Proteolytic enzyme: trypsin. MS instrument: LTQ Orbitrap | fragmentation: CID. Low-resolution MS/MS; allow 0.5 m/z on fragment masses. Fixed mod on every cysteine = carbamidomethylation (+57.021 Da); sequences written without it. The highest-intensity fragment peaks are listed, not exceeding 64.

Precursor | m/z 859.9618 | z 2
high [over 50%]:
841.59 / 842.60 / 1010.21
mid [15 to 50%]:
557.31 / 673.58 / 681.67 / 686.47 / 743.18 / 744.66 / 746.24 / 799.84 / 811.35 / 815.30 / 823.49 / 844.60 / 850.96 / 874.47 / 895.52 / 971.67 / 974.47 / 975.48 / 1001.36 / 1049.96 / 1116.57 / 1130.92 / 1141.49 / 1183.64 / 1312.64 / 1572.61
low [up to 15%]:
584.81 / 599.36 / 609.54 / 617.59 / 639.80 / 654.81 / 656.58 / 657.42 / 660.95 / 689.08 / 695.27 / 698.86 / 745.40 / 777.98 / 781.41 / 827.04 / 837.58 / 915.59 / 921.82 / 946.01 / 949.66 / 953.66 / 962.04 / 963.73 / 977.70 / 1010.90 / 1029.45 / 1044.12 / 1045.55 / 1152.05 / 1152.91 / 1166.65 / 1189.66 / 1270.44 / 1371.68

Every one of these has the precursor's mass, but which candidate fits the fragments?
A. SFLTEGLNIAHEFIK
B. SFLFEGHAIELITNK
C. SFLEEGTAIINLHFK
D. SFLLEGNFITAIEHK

Candidate A.

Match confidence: secure, 99%
Fragment assignments: 686.47: y(12)(2+), 1141.49: y(10), 743.18: y(13)(2+), 673.58: y(5), 850.96: prec-H2O(2+), 1572.61: b(14), 744.66: y(6), 1183.64: b(11), 1312.64: b(12), 971.67: y(8), 1371.68: y(12), 1166.65: b(11)-NH3, 1029.45: b(10)-NH3